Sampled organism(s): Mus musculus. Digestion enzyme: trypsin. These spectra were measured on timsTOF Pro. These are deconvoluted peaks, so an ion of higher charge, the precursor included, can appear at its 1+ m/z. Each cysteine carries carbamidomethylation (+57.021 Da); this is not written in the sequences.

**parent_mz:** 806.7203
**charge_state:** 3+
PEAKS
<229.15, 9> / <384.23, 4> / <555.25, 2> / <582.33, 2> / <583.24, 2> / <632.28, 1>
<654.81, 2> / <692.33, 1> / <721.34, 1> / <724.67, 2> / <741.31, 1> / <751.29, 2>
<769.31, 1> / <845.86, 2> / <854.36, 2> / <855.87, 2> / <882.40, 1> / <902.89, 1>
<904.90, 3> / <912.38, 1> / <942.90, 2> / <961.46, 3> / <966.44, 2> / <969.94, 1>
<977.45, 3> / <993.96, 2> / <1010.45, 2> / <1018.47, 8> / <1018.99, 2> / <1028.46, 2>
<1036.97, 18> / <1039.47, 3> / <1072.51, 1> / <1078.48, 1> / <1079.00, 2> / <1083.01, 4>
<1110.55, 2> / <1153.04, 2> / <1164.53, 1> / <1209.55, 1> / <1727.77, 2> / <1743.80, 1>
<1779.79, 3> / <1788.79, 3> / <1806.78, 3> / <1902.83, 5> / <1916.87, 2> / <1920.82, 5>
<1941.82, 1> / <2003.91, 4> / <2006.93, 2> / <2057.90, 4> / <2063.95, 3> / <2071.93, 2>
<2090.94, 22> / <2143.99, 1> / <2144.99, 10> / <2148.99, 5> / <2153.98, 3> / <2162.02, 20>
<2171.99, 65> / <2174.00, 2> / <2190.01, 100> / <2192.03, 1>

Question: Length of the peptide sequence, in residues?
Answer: 23 residues.

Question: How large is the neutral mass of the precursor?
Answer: 2417.139 Da [(m/z − 1.00728) × 3].

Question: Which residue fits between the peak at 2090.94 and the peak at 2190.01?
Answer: Here the gap is 99.07, a match for valine (V) with its residue mass of 99.07.

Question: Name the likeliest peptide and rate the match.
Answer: LGVNPTSCHGWVLGEHGDSSVPI
How sure: 99%
Other possibilities: none

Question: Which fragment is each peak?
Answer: 229.15 is y2, 384.23 is b4, 582.33 is b6, 654.81 is b12(2+), 966.44 is b9, 993.96 is b19-17(2+), 1036.97 is b20-18(2+), 1110.55 is y11, 1153.04 is y22(2+), 1209.55 is b11, 1727.77 is b16-17, 1916.87 is b18, 2003.91 is b19, 2090.94 is b20, 2148.99 is y20, 2162.02 is a21, 2171.99 is b21-18, 2190.01 is b21

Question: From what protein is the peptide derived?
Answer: L-lactate dehydrogenase C chain (Ldhc, P00342), residues 178 to 200.

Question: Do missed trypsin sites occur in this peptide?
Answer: No missed sites.

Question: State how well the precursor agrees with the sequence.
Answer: m/z calculated: 806.7217. Resulting error: -1.8 ppm.

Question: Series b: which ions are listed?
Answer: b4, b6, b9, b11, b12, b18, b19, b20 and b21.